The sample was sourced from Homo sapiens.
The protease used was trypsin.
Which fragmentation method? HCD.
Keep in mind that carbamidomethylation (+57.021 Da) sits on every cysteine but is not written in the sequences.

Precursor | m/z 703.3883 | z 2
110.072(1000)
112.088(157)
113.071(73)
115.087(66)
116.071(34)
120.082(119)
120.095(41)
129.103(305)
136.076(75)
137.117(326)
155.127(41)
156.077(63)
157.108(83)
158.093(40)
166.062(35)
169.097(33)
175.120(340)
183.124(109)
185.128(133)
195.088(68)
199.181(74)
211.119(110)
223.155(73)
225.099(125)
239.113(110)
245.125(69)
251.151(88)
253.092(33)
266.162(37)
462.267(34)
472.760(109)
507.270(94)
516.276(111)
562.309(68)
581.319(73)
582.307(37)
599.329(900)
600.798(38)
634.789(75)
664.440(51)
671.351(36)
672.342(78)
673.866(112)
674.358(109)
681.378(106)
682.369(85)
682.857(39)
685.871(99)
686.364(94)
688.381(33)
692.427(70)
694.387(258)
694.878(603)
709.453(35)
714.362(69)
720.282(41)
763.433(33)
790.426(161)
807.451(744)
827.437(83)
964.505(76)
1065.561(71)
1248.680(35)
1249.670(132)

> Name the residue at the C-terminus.
R, arginine.

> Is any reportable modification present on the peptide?
The answer is no.

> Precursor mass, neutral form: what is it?
The neutral mass is 1404.762 Da, from (m/z − 1.00728) × 2.

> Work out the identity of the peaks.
{"y1": 175.120, "y4": 462.267, "y5": 599.329, "y6": 714.362, "y7": 827.437, "y8": 964.505, "y9": 1065.561, "y11": 1249.670, "b6": 692.427, "b7": 807.451, "b8^2": 472.760, "b9^2": 516.276, "y1-18": 157.108, "y1-17": 158.093, "y2-17": 245.125, "y5-18": 581.319, "y5-17": 582.307, "b2-17": 211.119, "b5-17": 562.309, "b7-17": 790.426, "b9-18^2": 507.270, "p-18^2": 694.387, "p-17^2": 694.878, "internal AL": 185.128, "internal HI-28": 223.155, "internal HS": 225.099, "internal TH": 239.113, "internal HI": 251.151, "internal DH": 253.092, "H immonium": 110.072, "R-17 immonium": 112.088}

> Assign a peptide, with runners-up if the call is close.
RALTHIDHSLSR
Estimated confidence: 99%

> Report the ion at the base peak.
The ion observed at m/z 110.072 is H immonium. It represents the immonium ion of histidine.